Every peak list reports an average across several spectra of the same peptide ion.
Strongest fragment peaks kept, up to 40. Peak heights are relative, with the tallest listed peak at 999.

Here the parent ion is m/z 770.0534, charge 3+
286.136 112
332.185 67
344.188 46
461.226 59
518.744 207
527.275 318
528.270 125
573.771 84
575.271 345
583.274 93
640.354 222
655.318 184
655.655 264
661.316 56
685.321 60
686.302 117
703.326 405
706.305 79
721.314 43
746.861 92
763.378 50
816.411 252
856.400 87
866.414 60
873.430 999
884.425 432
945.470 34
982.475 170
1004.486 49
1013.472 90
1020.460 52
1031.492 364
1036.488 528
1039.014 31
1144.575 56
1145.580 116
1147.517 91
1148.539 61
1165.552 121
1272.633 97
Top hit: VADIQLEDFLQYGLQNEQGK
Confidence: 99%
Molecular formula: C102H158N26O35; Calculated mass: 2307.1383 Da
Matched peaks:
mz,ion
332.185,y3
461.226,y4
575.271,y5
703.326,y6
816.411,y7
873.430,y8
1036.488,y9
518.744,y9^2
286.136,b3
527.275,b5
640.354,b6
884.425,b8
1031.492,b9
1144.575,b10
1272.633,b11
685.321,y6-18
686.302,y6-17
856.400,y8-17
1147.517,y10-17
573.771,y10-18^2
866.414,b8-18
1013.472,b9-18
528.270,b5 13C
1148.539,y10-17 13C

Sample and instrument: Sample organism: Zea mays. Ions fragmented via CID.